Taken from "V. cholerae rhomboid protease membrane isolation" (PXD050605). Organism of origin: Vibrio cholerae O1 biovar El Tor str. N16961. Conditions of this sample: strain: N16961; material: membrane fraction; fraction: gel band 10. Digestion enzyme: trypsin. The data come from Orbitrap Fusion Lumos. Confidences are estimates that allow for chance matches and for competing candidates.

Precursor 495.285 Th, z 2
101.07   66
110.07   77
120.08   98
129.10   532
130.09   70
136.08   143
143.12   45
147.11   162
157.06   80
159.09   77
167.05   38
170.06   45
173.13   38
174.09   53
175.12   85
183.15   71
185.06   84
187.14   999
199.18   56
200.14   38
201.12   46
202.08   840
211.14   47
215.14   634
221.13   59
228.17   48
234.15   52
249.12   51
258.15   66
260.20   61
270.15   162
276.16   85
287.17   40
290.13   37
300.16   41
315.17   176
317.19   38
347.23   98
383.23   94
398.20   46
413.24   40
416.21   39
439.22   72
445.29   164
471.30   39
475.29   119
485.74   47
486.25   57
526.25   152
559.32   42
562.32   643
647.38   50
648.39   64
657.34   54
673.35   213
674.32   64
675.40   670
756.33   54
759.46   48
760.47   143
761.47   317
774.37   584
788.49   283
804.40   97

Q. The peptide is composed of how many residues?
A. 10 residues.

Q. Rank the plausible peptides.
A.
1. SNILSGASLK: 99%

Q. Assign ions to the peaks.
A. 147.11 y_1, 260.20 y_2, 347.23 y_3, 475.29 y_5, 562.32 y_6, 675.40 y_7, 788.49 y_8, 202.08 b_2, 315.17 b_3, 129.10 y_1-H2O, 130.09 y_1-NH3, 185.06 b_2-NH3, 174.09 a_2, 287.17 a_3, 258.15 internal-LSG

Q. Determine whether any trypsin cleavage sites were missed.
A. Missed sites: 0.

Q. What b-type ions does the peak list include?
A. b2 and b3.

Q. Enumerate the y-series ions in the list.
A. y1, y2, y3, y5, y6, y7 and y8.

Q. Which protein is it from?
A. CheC-like protein domain-containing protein (VC_1083, Q9KT22), residues 113 to 122.